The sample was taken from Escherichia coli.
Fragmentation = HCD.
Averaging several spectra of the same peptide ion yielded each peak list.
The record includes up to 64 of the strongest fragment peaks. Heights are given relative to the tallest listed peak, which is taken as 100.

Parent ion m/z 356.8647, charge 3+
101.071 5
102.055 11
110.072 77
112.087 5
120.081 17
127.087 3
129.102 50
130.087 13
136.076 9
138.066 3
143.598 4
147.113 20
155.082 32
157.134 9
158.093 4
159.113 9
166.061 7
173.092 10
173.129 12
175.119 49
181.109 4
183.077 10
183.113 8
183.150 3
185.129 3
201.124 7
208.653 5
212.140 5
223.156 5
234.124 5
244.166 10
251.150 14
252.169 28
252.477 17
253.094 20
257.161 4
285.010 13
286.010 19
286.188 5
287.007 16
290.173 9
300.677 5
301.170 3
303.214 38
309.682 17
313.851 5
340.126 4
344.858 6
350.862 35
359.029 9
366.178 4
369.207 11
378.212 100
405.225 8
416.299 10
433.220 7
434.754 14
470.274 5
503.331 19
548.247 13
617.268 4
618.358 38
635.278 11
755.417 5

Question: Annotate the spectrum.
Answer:
mz,ion
175.119,y1
303.214,y2
416.299,y3
208.653,y3++
503.331,y4
252.169,y4++
618.358,y5
309.682,y5++
755.417,y6
378.212,y6++
252.477,y6+++
434.754,y7++
290.173,y7+++
470.274,y8++
313.851,y8+++
158.093,y1-NH3
286.188,y2-NH3
143.598,y2-NH3++
300.677,y5-H2O++
301.170,y5-NH3++
369.207,y6-H2O++
183.077,b2-H2O
433.220,b4-H2O
548.247,b5-H2O
635.278,b6-H2O
102.055,a1
173.092,a2
350.862,precursor-H2O+++
157.134,int AL-CO
173.129,int SL-CO
183.113,int SL-H2O
185.129,int AL
201.124,int SL
223.156,int LH-CO
251.150,int LH
253.094,int HD
340.126,int HDS
366.178,int LHD
110.072,immonium H
112.087,immonium R-NH3

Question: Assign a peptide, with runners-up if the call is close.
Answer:
#1 EALHDSLKR	99%